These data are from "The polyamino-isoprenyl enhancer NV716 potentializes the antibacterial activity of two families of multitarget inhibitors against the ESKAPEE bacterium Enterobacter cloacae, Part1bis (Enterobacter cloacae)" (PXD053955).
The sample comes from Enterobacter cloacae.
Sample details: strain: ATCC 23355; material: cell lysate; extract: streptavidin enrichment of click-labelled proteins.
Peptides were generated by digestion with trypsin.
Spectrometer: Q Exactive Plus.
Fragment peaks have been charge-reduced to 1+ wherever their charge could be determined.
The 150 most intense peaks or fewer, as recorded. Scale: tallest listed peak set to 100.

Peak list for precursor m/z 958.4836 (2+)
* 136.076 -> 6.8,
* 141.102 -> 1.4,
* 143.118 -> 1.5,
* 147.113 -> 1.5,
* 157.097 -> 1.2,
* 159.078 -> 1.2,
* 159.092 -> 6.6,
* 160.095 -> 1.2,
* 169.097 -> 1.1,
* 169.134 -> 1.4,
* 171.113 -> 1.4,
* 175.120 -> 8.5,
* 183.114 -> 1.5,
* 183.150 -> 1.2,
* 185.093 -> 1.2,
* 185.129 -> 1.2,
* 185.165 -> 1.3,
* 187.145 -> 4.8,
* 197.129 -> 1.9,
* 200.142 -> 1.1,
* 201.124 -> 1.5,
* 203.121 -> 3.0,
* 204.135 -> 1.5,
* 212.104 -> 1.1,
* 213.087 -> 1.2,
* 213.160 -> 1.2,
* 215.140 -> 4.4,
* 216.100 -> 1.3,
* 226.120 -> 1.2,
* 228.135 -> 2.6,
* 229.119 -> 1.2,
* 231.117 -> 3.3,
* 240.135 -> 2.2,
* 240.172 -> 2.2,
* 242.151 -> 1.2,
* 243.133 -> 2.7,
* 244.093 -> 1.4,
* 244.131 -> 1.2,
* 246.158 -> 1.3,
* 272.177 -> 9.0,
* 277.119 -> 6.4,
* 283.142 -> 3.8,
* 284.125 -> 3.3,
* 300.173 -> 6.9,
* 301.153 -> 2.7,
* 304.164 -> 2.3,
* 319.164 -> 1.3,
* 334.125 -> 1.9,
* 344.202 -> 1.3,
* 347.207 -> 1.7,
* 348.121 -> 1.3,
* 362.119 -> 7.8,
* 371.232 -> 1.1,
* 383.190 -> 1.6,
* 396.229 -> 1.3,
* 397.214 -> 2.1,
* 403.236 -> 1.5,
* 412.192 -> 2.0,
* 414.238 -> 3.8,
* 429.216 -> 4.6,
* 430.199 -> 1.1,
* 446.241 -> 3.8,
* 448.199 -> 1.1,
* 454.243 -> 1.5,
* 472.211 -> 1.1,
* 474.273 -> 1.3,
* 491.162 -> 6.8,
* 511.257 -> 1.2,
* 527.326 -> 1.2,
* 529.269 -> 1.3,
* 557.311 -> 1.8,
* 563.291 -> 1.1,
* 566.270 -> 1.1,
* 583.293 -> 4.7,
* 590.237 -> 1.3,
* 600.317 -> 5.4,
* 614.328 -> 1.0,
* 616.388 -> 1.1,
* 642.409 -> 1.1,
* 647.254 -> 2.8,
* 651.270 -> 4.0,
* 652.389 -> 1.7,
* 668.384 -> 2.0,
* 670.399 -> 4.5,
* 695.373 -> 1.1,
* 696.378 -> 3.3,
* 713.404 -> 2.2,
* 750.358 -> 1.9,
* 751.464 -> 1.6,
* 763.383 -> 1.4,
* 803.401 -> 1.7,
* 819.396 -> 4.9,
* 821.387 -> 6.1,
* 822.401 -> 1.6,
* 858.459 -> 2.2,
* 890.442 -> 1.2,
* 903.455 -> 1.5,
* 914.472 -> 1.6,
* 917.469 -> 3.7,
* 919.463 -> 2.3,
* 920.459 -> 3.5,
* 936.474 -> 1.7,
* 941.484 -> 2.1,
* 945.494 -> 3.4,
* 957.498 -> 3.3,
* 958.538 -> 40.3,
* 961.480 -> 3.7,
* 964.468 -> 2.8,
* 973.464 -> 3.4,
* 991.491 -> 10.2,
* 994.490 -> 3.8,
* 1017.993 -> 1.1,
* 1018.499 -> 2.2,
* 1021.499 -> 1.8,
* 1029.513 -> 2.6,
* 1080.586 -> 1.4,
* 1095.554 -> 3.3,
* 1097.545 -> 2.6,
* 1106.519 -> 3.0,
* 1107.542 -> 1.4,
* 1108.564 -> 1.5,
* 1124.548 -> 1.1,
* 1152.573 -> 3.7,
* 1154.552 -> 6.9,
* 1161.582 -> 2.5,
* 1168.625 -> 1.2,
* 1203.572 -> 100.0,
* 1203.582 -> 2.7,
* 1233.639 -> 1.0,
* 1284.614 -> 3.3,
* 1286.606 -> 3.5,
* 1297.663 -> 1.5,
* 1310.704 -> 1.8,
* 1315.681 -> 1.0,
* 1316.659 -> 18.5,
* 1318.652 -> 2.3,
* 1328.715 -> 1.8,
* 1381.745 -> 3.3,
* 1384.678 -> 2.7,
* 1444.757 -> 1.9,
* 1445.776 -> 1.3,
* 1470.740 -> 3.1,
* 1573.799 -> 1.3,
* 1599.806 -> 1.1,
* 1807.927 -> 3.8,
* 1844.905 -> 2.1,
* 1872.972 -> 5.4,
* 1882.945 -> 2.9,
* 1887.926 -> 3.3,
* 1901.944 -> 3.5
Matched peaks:
175.12: y1
304.16: y2
821.39: y7
920.46: y8
991.49: y9
1106.52: y10
1203.57: y11
1316.66: y12
300.17: b2
429.22: b3
600.32: b4
713.40: b5
1470.74: y13-17
583.29: b4-17
696.38: b5-17
272.18: a2
143.12: AV-28 internal
171.11: AV internal
185.09: PD-28 internal
213.09: PD internal
215.14: LE-28 internal
242.15: AVA internal
243.13: LE internal
283.14: EK(carb)-18 internal
284.13: PDA internal
301.15: EK(carb) internal
348.12: SME internal
383.19: PDAV internal
396.23: LEK(carb)-18 internal
397.21: LPDA internal
414.24: LEK(carb) internal
527.33: LEK(carb)L internal
159.09: immonium W
160.10: immonium W iso1
822.40: y7 iso1
Top candidate: WLEK(carb)LPDAVAVSMEER, strong
Molecular formula: C84H134N22O27S | Precursor error: +0.9 ppm | Matched intensity: 44% | Observed mass: 1914.953 Da | Order not fixed by the main ion series: W1-L2, A10-E14